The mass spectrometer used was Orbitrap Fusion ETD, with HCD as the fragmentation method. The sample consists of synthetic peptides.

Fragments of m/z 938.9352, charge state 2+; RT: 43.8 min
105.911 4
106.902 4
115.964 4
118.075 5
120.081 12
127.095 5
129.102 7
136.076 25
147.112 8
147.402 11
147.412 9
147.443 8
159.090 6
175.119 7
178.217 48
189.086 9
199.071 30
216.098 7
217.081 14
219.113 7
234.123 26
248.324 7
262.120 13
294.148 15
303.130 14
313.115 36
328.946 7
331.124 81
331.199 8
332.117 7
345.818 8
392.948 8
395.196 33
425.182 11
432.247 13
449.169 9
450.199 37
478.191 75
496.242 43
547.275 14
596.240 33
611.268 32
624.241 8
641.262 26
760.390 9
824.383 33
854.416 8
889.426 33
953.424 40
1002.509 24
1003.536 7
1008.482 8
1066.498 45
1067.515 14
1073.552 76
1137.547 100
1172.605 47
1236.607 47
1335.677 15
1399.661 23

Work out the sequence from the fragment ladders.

For precursor m/z 938.9352 and charge 2+: neutral mass 1875.856 Da.

From the C-terminus, the y series, with water plus one proton (19.018) as its origin:
y1 147.112: +128.094 = K
y2 294.148: +147.036 = M(+15.99)
y3 395.196: +101.048 = T
y4 496.242: +101.046 = T
y5 611.268: +115.026 = D
y7 824.383: +213.115 = tentatively G + R, or N + V, order unknown
y8 953.424: +129.041 = E
y9 1066.498: +113.074 = L/I
y10 1137.547: +71.049 = A
y11 1236.607: +99.060 = V
y12 1399.661: +163.054 = Y
Intact peptide (MH+) less the final y ion: 477.20 = unidentified residues

The b ladder begins at 1.007 (a proton) and is read from the N-terminus:
b2 217.081: +216.074 = tentatively D + T, or E + S, order unknown
b3 331.124: +114.043 = N
b4 478.191: +147.067 = F
b5 641.262: +163.071 = Y

Putting the steps together: [gap 216.074]NFYVALE[gap 213.115]DTTM(ox)K. This is not a full sequence. Any L could be I.

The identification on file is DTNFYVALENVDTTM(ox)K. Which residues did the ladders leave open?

- DT: calculated 216.075, observed 216.074
- NV: calculated 213.111, observed 213.115
The whole peptide comes to 1875.856 Da, against 1875.856 measured.

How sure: 0.99
Peaks accounted for:
- y10, 1137.547
- b3, 331.124
- y10-CH4SO, 1073.552
- b4, 478.191
- y11, 1236.607
- y11-CH4SO, 1172.605
- y9, 1066.498
- y4, 496.242
- y8, 953.424
- a4, 450.199
- b3-H2O, 313.115
- y7, 824.383
- y8-CH4SO, 889.426
- y3, 395.196
- y5, 611.268
- b2-H2O, 199.071
- b5, 641.262
- NF-CO internal, 234.123
- imm. Y, 136.076
- y9-CH4SO, 1002.509
- y12, 1399.661
- y2, 294.148
- y12-CH4SO, 1335.677
- b2, 217.081
- a3, 303.130
- y9 iso1, 1067.515
- y5-CH4SO, 547.275
- NF internal, 262.120
- y4-CH4SO, 432.247
- imm. F, 120.081
- NFY internal, 425.182
- y7-CH4SO, 760.390
- a2, 189.086
- y3-CH4SO, 331.199
- y1, 147.112
- y1-H2O, 129.102
- TN internal, 216.098